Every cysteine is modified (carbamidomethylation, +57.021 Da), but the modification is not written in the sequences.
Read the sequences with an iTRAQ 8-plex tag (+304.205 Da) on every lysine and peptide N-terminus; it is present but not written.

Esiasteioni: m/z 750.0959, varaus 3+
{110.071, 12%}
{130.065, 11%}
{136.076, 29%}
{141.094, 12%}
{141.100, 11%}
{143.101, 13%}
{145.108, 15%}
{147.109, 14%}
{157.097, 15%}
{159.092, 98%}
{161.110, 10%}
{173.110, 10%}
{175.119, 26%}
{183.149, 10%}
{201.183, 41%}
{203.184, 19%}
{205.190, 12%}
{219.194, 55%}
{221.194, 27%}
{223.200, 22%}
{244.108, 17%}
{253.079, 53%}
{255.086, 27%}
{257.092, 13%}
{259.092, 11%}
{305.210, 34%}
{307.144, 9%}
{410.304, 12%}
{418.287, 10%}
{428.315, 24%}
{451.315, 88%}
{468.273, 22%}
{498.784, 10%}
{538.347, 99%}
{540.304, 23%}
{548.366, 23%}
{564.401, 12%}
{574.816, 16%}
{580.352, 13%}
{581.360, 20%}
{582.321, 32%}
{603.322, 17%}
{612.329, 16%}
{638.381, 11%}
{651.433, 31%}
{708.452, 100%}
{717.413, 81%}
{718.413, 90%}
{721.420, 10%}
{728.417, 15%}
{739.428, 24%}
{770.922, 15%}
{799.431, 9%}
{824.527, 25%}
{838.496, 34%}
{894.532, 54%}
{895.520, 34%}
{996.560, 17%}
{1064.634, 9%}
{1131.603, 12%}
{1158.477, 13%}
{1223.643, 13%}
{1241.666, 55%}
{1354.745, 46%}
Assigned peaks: 451.315 is y1; 538.347 is y2; 651.433 is y3; 708.452 is y4; 894.532 is y5; 1064.634 is y7; 468.273 is b1; 581.360 is b2; 638.381 is b3; 739.428 is b4; 838.496 is b5; 895.520 is b6; 996.560 is b7; 1241.666 is b10; 1354.745 is b11; 721.420 is b4-18; 1223.643 is b10-18; 157.097 is VG internal; 244.108 is WG internal; 136.076 is Y immonium; 159.092 is W immonium; 305.210 is intact tag
Best candidate: YLGTVGTTSGLWGISK [99%]
Mods: only the fixed ones | Elemental formula: C89[13C]14H166N24[15N]2O29 | Calculated mass: 2247.2724 Da | Intensity explained: 49% | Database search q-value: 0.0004 | Neutral mass: 2247.266 Da | Order not shown by the fragments: T8-S9

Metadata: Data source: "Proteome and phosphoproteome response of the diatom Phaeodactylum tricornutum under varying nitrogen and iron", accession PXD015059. The biological source of the sample is Phaeodactylum tricornutum. Experimental condition: material: cells. Digestion enzyme: trypsin. Which instrument? LTQ Orbitrap Velos.